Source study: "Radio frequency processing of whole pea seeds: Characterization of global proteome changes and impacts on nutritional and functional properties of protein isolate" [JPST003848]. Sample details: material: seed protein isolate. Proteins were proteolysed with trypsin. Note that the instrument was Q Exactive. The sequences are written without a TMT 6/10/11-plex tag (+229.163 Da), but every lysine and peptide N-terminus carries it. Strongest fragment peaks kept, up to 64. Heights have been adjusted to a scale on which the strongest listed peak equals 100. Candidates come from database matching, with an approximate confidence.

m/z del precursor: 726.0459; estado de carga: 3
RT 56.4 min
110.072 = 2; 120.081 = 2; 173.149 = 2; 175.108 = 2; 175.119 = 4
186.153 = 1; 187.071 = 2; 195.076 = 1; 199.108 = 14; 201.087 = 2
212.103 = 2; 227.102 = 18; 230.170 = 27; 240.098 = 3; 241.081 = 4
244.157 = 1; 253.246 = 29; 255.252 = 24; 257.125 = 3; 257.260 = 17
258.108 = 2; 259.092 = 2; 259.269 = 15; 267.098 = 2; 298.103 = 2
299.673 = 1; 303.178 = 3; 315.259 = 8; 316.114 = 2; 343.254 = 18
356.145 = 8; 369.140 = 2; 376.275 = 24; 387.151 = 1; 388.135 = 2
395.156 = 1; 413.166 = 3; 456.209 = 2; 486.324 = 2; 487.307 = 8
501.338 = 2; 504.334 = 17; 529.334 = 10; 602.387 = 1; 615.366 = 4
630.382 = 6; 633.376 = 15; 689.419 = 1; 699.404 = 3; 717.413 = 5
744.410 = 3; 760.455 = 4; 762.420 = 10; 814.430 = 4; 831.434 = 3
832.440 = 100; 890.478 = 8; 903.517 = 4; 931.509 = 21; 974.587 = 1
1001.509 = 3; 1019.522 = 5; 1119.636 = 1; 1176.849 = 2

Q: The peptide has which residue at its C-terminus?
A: K, lysine.

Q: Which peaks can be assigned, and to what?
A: 376.28 [y(1) +K], 504.33 [y(2) +Q], 633.38 [y(3) +E], 762.42 [y(4) +E], 890.48 [y(6) +GA], 1019.52 [y(7) +E], 343.25 [b(1) +L], 529.33 [b(2) +W], 630.38 [b(3) +T], 717.41 [b(4) +S], 832.44 [b(5) +D], 931.51 [b(6) +V], 486.32 [y(2)-H2O], 487.31 [y(2)-NH3], 244.16 [y(2)-NH3^2+], 615.37 [y(3)-H2O], 744.41 [y(4)-H2O], 1001.51 [y(7)-H2O], 699.40 [b(4)-H2O], 814.43 [b(5)-H2O], 315.26 [a(1)], 501.34 [a(2)], 602.39 [a(3)], 689.42 [a(4)], 903.52 [a(6)], 187.07 [internal EG], 199.11 [internal PE-CO], 201.09 [internal AE], 227.10 [internal PE], 240.10 [internal EQ-H2O], 241.08 [internal EE-H2O], 258.11 [internal EQ], 259.09 [internal EE], 298.10 [internal EEG-H2O], 316.11 [internal EEG], 356.15 [internal PEE], 369.14 [internal EEQ-H2O], 387.15 [internal EEQ], 413.17 [internal PEEG], 230.17 [tag ion]

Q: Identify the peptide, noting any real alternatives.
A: LWTSDVPEEGAEEQK [99%]